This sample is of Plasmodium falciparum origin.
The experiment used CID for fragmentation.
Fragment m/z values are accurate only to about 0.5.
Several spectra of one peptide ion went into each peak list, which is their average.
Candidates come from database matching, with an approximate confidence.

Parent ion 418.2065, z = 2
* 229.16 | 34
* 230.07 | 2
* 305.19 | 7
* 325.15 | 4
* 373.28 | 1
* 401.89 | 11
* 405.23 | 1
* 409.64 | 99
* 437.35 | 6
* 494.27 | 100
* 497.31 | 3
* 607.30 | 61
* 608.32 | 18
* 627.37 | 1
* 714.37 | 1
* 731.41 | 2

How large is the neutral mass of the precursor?
The m/z less the proton mass (1.00728), all multiplied by 2, is 834.398 Da.

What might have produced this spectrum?
NNLGDFR
P(correct): 0.98

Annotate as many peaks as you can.
b2: 229.16
y2-NH3: 305.19
b3-NH3: 325.15
prec-H2O 2+: 409.64
y3: 437.35
y4: 494.27
b5-NH3: 497.31
y5: 607.30
y5 iso1: 608.32